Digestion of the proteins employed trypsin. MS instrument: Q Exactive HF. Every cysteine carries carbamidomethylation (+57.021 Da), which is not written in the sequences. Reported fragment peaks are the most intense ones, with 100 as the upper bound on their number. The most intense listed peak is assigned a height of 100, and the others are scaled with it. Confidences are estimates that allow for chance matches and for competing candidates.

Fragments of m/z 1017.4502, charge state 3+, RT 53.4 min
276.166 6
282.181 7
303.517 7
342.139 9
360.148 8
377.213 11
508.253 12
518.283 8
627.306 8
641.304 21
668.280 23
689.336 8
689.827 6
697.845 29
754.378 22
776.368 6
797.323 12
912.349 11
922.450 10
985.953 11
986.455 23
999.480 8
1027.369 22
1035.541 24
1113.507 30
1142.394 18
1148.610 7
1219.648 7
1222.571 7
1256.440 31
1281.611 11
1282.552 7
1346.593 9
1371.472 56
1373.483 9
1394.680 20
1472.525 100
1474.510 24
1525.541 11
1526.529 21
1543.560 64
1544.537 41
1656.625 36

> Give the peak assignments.
y2: 276.166
y3: 377.213
y4: 508.253
y5: 668.280
y6: 797.323
y7: 912.349
y8: 1027.369
y9: 1142.394
y10: 1256.440
y11: 1371.472
y12: 1472.525
y13: 1543.560
y14: 1656.625
b4: 360.148
b10: 999.480
b11: 1113.507
b13: 1281.611
b13++: 641.304
b14: 1394.680
b14++: 697.845
b15++: 754.378
y13-H2O: 1525.541
y13-NH3: 1526.529
b4-H2O: 342.139
b14-NH3++: 689.336
internal-PAL: 282.181

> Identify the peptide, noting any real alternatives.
{"ASSNPADEKVNPALLATDNDDDECMTTR": 0.99}

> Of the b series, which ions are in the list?
b4, b10, b11, b13, b14 and b15.

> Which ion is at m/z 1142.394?
m/z 1142.394 is y9: the last 9 residues (DDDECMTTR), charge 1+.

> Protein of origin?
Fatty acid synthase (A0A7M7H896), residues 983 to 1010.

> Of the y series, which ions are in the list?
y2, y3, y4, y5, y6, y7, y8, y9, y10, y11, y12, y13 and y14.